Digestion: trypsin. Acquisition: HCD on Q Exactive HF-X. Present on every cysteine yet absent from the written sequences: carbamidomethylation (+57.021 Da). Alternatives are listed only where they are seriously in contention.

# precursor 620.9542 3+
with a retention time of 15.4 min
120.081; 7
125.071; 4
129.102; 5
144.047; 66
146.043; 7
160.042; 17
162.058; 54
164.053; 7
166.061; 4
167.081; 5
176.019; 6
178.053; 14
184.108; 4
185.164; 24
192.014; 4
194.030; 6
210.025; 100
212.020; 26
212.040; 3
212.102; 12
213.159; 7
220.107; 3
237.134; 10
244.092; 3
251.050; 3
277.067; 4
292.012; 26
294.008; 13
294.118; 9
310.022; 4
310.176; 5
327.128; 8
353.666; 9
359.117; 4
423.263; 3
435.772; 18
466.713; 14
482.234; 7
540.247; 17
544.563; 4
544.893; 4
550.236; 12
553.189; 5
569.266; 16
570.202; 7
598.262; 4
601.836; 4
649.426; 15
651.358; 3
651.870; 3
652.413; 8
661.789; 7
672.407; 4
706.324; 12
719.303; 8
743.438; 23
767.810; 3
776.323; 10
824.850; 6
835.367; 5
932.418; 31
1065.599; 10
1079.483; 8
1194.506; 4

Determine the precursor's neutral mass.
It is 1859.841 Da, since (m/z − 1.00728) × 3 gives that value.

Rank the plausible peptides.
LVPNDGADFPEHSSYGR (firm, 99%)

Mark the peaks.
120.081	imm F
185.164	a2
213.159	b2
244.092	int. DGA
327.128	int. PND
353.666	y6^2+
359.117	int. DGAD
466.713	y8^2+
482.234	y4
540.247	y9^2+
550.236	y15^3+
569.266	y5
661.789	y12^2+
706.324	y6
719.303	y13^2+
767.810	y14-NH3^2+
776.323	y14^2+
824.850	y15^2+
835.367	y7
932.418	y8
1079.483	y9
1194.506	y10